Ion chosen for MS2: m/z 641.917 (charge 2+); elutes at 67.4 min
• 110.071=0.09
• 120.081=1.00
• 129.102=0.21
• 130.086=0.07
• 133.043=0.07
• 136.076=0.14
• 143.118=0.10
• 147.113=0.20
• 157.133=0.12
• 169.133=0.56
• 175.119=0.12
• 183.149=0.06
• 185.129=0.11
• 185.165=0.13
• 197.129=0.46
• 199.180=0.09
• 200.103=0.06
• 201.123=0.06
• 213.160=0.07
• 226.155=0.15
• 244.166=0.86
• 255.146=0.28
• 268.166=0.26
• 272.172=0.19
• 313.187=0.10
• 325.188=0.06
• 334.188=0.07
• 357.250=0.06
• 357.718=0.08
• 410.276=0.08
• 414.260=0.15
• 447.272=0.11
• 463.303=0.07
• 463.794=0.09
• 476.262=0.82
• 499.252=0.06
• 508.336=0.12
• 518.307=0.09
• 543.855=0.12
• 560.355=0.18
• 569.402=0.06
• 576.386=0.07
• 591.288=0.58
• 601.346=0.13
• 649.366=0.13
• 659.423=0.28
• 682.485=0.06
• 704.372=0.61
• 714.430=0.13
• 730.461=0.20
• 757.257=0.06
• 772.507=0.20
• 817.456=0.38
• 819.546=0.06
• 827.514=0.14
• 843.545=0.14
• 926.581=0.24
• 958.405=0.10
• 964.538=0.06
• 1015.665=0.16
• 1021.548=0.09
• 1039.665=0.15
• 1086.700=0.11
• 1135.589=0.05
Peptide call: PVAPVHILVIPK
Probability: 0.50
Runners-up: PVAPVHLLVIPK - 0.50
Explained peaks for the first candidate: imm H at 110.071, y1-H2O at 129.102, y1-NH3 at 130.086, y1 at 147.113, a2 at 169.133, b2 at 197.129, y2-H2O at 226.155, y2 at 244.166, b3 at 268.166, internal PVH at 334.188, y3 at 357.250, b7(2+) at 357.718, y7(2+) at 410.276, b8(2+) at 414.260, internal PVHI at 447.272, internal VHIL at 463.303, b9(2+) at 463.794, y9(2+) at 508.336, y10(2+) at 543.855, internal PVHIL at 560.355, y5 at 569.402, b6 at 601.346, internal PVHILV at 659.423, y6 at 682.485, b7 at 714.430, y7 at 819.546, b8 at 827.514, b9 at 926.581, y9 at 1015.665, b10 at 1039.665, y10 at 1086.700

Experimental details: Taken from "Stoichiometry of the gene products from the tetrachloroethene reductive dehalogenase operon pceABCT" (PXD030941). Sample from Dehalobacter restrictus. Peptides were produced with trypsin as the protease. Measured on Orbitrap Exploris 480 (HCD).